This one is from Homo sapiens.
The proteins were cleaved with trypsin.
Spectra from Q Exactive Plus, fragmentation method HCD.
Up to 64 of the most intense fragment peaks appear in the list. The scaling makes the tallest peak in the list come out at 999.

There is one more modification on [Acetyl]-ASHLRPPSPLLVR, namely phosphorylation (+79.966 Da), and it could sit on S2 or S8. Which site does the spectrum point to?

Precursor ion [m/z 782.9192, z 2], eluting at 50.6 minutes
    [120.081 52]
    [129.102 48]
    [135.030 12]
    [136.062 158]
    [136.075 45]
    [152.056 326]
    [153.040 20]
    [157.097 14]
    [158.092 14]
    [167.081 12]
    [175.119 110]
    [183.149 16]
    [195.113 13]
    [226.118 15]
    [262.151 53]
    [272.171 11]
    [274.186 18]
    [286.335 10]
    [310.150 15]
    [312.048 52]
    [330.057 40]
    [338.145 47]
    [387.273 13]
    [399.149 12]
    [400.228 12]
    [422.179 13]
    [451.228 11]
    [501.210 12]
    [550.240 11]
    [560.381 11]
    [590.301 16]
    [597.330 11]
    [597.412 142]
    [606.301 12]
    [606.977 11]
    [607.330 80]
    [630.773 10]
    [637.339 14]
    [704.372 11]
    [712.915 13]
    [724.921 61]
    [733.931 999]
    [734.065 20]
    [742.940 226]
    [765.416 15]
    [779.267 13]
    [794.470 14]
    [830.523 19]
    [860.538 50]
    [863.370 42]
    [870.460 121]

The observation of b3 at 338.145, b4 at 451.228 and b5 at 607.330 is consistent with S8 and inconsistent with S2. The peptide is [Acetyl]-ASHLRPPS[Phospho]PLLVR; the site is S8.

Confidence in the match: 0.99
Fragment matches: precursor-H3PO4++ (733.931) | y5 (597.412) | b8-H3PO4 (870.460) | y1 (175.119) | b5 (607.330) | y8-H3PO4 (860.538) | b3 (338.145) | y2 (274.186) | b5-NH3 (590.301) | a3 (310.150) | y1-NH3 (158.092) | y3 (387.273) | internal PP (195.113) | b4 (451.228) | b6 (704.372)